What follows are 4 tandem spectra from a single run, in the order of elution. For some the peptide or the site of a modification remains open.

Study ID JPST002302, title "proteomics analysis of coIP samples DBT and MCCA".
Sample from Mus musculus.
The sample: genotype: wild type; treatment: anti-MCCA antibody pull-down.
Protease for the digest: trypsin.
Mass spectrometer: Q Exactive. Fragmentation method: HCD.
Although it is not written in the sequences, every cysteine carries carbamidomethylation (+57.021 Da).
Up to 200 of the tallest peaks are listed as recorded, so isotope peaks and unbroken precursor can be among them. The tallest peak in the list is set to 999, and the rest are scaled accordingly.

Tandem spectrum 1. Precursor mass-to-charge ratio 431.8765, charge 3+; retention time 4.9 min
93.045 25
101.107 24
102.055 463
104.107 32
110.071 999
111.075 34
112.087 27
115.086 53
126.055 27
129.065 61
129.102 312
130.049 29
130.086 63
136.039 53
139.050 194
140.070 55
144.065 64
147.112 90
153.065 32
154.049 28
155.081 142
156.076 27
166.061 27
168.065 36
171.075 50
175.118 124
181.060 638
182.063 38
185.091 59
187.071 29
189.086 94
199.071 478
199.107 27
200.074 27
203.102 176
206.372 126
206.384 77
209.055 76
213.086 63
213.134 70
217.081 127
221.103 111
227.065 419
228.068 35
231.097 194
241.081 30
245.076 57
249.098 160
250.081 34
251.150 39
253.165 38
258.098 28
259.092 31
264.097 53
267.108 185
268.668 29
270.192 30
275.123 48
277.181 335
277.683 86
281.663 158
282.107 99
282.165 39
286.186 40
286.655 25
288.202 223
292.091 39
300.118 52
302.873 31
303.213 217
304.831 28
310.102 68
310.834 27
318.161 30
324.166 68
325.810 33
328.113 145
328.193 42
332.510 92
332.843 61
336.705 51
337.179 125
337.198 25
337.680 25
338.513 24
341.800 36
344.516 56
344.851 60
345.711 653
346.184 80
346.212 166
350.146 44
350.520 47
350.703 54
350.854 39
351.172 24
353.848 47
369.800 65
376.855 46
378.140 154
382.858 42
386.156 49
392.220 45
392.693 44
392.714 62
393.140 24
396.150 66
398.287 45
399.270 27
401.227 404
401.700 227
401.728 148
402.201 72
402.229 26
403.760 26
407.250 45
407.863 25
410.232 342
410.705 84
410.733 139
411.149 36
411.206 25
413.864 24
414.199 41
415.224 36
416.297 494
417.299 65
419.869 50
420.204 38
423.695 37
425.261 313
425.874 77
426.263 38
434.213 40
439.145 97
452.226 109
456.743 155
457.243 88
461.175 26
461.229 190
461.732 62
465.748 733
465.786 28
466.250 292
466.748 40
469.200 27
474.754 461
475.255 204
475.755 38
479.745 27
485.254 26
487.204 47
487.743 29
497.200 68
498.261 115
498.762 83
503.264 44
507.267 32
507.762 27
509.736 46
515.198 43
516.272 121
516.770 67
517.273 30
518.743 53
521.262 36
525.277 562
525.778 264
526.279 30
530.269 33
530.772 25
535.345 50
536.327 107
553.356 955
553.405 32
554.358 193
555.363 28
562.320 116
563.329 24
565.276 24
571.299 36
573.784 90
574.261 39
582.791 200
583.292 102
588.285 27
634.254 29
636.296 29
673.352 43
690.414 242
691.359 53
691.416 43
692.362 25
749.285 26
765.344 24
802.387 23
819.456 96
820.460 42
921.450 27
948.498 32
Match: no peptide assigned
Observed mass: 1292.608 Da

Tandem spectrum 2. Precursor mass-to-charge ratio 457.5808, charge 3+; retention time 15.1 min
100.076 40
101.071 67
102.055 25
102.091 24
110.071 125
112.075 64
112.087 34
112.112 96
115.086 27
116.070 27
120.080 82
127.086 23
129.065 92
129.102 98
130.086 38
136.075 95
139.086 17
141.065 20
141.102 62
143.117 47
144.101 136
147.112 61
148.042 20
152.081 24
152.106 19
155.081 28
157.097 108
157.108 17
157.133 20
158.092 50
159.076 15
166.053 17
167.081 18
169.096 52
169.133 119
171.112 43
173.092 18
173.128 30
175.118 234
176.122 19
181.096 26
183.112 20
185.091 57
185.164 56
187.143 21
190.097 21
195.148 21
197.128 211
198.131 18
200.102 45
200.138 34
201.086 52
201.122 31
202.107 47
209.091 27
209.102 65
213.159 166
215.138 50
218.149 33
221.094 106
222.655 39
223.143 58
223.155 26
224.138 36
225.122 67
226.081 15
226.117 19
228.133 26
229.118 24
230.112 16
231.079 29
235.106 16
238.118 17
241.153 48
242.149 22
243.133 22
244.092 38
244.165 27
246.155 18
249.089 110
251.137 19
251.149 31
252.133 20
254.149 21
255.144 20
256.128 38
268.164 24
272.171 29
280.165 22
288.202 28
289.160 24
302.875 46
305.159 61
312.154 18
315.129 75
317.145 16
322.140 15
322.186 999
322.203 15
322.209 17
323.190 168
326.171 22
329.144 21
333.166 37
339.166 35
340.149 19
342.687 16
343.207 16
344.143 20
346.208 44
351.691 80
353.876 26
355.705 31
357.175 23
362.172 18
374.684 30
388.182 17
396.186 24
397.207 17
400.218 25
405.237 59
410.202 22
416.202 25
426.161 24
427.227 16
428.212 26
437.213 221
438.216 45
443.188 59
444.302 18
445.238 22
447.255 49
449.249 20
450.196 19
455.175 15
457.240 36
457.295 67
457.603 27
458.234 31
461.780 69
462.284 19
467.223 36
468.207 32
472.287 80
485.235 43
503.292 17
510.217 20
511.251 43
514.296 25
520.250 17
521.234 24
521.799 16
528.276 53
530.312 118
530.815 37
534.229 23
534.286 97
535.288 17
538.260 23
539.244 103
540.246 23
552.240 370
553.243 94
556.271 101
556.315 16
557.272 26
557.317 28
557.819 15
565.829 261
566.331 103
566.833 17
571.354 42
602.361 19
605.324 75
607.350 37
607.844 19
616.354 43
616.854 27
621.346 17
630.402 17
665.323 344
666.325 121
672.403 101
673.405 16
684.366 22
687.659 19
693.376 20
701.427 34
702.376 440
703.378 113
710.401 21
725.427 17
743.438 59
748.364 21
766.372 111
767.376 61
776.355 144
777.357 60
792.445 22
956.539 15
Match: GAAQ[Deamidated]NIIPASTGAAK
Confidence: weak, 55%
Lower-ranked matches: GAAQN[Deamidated]IIPASTGAAK (weak, 40%)
Observed mass: 1369.721 Da
Peaks accounted for under the best match: 147.112 y1; 218.149 y2; 346.208 y4; 447.255 y5; 534.286 y6; 605.324 y7; 702.376 y8; 351.691 y8^2+; 521.799 y11^2+; 129.065 b2; 200.102 b3; 329.144 b4; 443.188 b5; 556.271 b6; 129.102 y1-H2O; 130.086 y1-NH3; 200.138 y2-H2O; 201.122 y2-NH3; 684.366 y8-H2O; 342.687 y8-H2O^2+; 426.161 b5-NH3; 538.260 b6-H2O; 539.244 b6-NH3; 101.071 a2; 528.276 a6; 535.288 y6 M+1; 540.246 b6-NH3 M+1; 557.272 b6 M+1; 703.378 y8 M+1

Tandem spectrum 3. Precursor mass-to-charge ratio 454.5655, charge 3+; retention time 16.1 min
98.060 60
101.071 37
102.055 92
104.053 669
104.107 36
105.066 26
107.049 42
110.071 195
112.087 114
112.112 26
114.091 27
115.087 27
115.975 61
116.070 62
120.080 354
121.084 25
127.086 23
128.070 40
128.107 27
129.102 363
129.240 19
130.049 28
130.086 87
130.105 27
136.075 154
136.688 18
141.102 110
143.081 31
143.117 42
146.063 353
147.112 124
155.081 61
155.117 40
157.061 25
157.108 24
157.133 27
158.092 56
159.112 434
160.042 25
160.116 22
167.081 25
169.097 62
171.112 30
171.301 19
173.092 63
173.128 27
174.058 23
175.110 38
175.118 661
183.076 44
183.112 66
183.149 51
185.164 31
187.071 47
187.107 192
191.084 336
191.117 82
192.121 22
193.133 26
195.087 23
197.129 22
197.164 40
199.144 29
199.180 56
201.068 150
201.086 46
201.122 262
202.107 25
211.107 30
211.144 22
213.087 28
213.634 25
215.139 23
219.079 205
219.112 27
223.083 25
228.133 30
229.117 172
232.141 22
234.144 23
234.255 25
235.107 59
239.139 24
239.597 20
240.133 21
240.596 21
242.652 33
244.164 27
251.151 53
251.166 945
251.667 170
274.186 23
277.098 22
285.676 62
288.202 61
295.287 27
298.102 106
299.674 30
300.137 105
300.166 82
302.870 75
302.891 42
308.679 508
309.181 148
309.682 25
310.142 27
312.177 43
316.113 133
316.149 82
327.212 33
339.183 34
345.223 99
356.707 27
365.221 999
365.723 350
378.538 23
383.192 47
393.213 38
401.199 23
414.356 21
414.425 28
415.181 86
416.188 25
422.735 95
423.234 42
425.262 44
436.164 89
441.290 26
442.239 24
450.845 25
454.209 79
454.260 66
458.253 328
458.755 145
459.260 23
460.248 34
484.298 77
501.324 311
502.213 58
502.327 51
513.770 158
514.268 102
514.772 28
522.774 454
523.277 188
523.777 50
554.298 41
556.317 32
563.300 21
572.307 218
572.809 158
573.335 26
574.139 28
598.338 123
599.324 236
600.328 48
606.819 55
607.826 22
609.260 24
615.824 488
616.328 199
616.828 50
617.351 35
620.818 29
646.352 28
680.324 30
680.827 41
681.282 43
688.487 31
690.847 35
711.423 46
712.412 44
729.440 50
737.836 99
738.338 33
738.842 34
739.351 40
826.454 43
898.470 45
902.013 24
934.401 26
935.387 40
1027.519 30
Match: MSVEADIN[Deamidated]GLRR
Confidence: very strong, 99%
Formula: C55H96N18O20S | Observed mass: 1360.675 Da | Stretches of unproven order: G9-R11
Peaks accounted for: 175.118 y1; 501.324 y4; 251.166 y4^2+; 308.679 y5^2+; 729.440 y6; 365.221 y6^2+; 422.735 y7^2+; 458.253 y8^2+; 522.774 y9^2+; 572.307 y10^2+; 615.824 y11^2+; 219.079 b2; 157.108 y1-H2O; 158.092 y1-NH3; 484.298 y4-NH3; 242.652 y4-NH3^2+; 599.324 y5-NH3; 300.166 y5-NH3^2+; 712.412 y6-NH3; 356.707 y6-NH3^2+; 826.454 y7-H2O; 898.470 y8-NH3; 1027.519 y9-NH3; 513.770 y9-H2O^2+; 563.300 y10-H2O^2+; 606.819 y11-H2O^2+; 201.068 b2-H2O; 300.137 b3-H2O; 191.084 a2; 143.117 internal-GL-CO; 159.112 internal-SV-CO; 169.097 internal-SV-H2O; 171.112 internal-GL; 173.092 internal-EA-CO; 183.076 internal-EA-H2O; 187.071 internal-AD; 187.107 internal-SV; 201.086 internal-EA; 201.122 internal-VE-CO; 211.107 internal-VE-H2O; 229.117 internal-VE; 298.102 internal-EAD-H2O; 316.113 internal-EAD; 316.149 internal-SVE; 327.212 internal-GLR; 415.181 internal-VEAD; 442.239 internal-N[Deamidated]GLR; 102.055 imm(E); 104.053 imm(M); 112.087 imm(R-NH3); 160.116 internal-SV-CO M+1; 251.667 y4^2+ M+1; 309.181 y5^2+ M+1; 309.682 y5^2+ M+2; 365.723 y6^2+ M+1; 416.188 internal-VEAD M+1; 423.234 y7^2+ M+1; 458.755 y8^2+ M+1; 459.260 y8^2+ M+2; 502.327 y4 M+1; 514.268 y9-H2O^2+ M+1; 514.772 y9-H2O^2+ M+2; 523.277 y9^2+ M+1; 523.777 y9^2+ M+2; 572.809 y10^2+ M+1; 600.328 y5-NH3 M+1; 616.328 y11^2+ M+1; 616.828 y11^2+ M+2

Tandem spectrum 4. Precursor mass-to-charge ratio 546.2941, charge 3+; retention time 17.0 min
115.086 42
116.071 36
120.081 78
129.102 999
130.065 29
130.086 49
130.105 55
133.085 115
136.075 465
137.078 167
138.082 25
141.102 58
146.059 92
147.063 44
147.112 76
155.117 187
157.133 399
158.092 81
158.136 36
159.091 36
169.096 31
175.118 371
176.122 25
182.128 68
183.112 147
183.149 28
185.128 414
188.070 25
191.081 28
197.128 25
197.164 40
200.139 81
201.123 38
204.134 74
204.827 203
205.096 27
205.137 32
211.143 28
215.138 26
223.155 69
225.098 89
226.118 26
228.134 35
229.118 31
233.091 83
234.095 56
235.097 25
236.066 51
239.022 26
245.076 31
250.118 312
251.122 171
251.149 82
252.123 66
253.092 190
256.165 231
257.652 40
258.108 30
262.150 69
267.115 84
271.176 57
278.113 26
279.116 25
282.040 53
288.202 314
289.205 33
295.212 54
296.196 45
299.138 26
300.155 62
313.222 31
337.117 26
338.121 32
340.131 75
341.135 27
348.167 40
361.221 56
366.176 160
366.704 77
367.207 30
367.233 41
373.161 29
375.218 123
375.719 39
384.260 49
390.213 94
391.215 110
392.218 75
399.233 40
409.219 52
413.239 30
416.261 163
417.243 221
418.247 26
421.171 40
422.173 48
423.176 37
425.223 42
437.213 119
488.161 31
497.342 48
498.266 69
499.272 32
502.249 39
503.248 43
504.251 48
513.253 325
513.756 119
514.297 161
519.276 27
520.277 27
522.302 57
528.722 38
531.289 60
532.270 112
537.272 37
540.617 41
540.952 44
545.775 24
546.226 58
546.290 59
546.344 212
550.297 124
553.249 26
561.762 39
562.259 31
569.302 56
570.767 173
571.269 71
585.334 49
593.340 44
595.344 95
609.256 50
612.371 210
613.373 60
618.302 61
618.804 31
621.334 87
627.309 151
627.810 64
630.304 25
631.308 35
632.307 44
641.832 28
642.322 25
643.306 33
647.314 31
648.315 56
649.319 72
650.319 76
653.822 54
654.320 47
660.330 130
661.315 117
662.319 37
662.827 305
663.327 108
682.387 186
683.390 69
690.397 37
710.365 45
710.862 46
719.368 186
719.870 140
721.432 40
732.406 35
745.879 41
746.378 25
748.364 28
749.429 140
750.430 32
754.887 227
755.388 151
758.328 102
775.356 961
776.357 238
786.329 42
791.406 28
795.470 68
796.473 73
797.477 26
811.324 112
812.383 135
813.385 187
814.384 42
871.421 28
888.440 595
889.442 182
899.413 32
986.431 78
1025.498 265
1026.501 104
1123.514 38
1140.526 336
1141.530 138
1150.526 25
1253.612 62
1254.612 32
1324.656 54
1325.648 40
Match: KALAIDHLN[Deamidated]EDQLR
Confidence: weak, 55%
Lower-ranked matches: KALAIDHLNEDQ[Deamidated]LR (weak, 40%)
Organism: Mus musculus | Observed mass: 1635.860 Da
Peaks accounted for under the best match: 175.118 y1; 288.202 y2; 416.261 y3; 531.289 y4; 660.330 y5; 775.356 y6; 888.440 y7; 1025.498 y8; 513.253 y8^2+; 1140.526 y9; 570.767 y9^2+; 1253.612 y10; 627.309 y10^2+; 1324.656 y11; 662.827 y11^2+; 719.368 y12^2+; 754.887 y13^2+; 200.139 b2; 313.222 b3; 384.260 b4; 497.342 b5; 612.371 b6; 749.429 b7; 375.218 b7^2+; 158.092 y1-NH3; 271.176 y2-NH3; 399.233 y3-NH3; 642.322 y5-H2O; 643.306 y5-NH3; 758.328 y6-NH3; 871.421 y7-NH3; 504.251 y8-H2O^2+; 561.762 y9-H2O^2+; 618.302 y10-H2O^2+; 653.822 y11-H2O^2+; 710.365 y12-H2O^2+; 710.862 y12-NH3^2+; 745.879 y13-H2O^2+; 182.128 b2-H2O; 183.112 b2-NH3; 295.212 b3-H2O; 296.196 b3-NH3; 367.233 b4-NH3; 595.344 b6-NH3; 732.406 b7-NH3; 366.704 b7-NH3^2+; 721.432 a7; 540.617 precursor-NH3^3+; 546.290 precursor^3+; 157.133 internal-AL-CO; 185.128 internal-AL; 201.123 internal-ID-CO; 223.155 internal-HL-CO; 225.098 internal-DH-CO; 229.118 internal-ID; 245.076 internal-N[Deamidated]E; 251.149 internal-HL; 253.092 internal-DH; 256.165 internal-ALA; 300.155 internal-AID; 366.176 internal-IDH; 413.239 internal-LAID; 437.213 internal-AIDH; 488.161 internal-N[Deamidated]EDQ; 158.136 internal-AL-CO M+1; 176.122 y1 M+1; 289.205 y2 M+1; 367.207 b7-NH3^2+ M+1; 375.719 b7^2+ M+1; 513.756 y8^2+ M+1; 540.952 precursor-NH3^3+ M+1; 562.259 y9-H2O^2+ M+1; 571.269 y9^2+ M+1; 613.373 b6 M+1; 618.804 y10-H2O^2+ M+1; 627.810 y10^2+ M+1; 654.320 y11-H2O^2+ M+1; 663.327 y11^2+ M+1; 719.870 y12^2+ M+1; 746.378 y13-H2O^2+ M+1; 750.430 b7 M+1; 755.388 y13^2+ M+1; 776.357 y6 M+1; 889.442 y7 M+1; 1026.501 y8 M+1; 1141.530 y9 M+1; 1254.612 y10 M+1; 1325.648 y11 M+1